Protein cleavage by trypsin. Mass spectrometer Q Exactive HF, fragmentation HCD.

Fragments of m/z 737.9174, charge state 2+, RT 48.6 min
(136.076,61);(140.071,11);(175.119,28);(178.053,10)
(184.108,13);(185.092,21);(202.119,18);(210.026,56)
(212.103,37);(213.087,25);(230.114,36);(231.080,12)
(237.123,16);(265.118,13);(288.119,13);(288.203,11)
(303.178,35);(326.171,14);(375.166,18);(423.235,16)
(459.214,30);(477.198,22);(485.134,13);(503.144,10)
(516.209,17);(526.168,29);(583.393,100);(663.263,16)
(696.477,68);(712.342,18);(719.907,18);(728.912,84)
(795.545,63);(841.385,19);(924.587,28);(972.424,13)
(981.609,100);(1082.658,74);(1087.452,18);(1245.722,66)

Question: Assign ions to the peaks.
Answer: 136.076 immonium Y, 175.119 y1, 202.119 a2, 212.103 b2-H2O, 213.087 b2-NH3, 230.114 b2, 237.123 int TY-CO, 265.118 int TY, 288.119 int TGE, 288.203 y2, 375.166 b3-H2O, 477.198 b4-NH3, 583.393 y5, 663.263 b6-NH3, 696.477 y6, 728.912 precursor-H2O++, 795.545 y7, 924.587 y8, 981.609 y9, 1082.658 y10, 1245.722 y11

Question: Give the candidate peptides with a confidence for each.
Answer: QTYTGEVLPVVIR
Match confidence: 0.99
Also possible: nothing close

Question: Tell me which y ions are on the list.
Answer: y1, y2, y5, y6, y7, y8, y9, y10 and y11.